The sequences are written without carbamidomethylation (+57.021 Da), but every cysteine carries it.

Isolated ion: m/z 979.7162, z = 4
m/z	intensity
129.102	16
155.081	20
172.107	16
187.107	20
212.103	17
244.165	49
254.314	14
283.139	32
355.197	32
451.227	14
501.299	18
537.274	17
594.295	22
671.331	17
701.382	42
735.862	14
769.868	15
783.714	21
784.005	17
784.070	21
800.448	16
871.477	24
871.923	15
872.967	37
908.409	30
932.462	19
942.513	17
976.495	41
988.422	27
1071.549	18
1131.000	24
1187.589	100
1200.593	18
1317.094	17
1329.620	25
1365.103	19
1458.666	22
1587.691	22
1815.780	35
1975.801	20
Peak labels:
- 244.165: y2+
- 187.107: y3++
- 501.299: y4+
- 701.382: y6+
- 800.448: y7+
- 871.477: y8+
- 942.513: y9+
- 1071.549: y10+
- 1200.593: y11+
- 1329.620: y12+
- 1458.666: y13+
- 908.409: y16++
- 988.422: y17++
- 1131.000: y20++
- 1365.103: y25++
- 155.081: b2+
- 976.495: b10+
- 537.274: b11++
- 1187.589: b12+
- 594.295: b12++
- 671.331: b14++
- 871.923: b18++
- 129.102: y1-H2O+
- 355.197: y3-H2O+
- 769.868: b16-H2O++
- 212.103: int. NP
- 283.139: int. ANP
ID: GPTPQRPGANPNPGQSVSVVCPMEEEEEAAVAEKEPK (confidence 99%)
Formula: C164H263N47O60S2
Monoisotopic mass: 3914.8415 Da
Mass error: -1.5 ppm
Cleavages seen: 20 of 36
Protein: Syntaphilin (SNPH, O15079)
Taxon: Homo sapiens
Precursor neutral mass: 3914.836 Da
Residues whose order the peaks leave open: G1-P2, T3-N10, P13-G14, Q15-V17, P22-E24, A32-E33, P36-K37

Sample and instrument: The sample comes from Homo sapiens. Recorded for this sample: clinical group: histologically normal; time: adult; material: spinal cord; extract: basic reversed-phase peptide fractionation; method: basic reversed-phase fractionation, LTQ Orbitrap Elite; fraction: 22. Digestion enzyme: trypsin. The fragmentation method was HCD.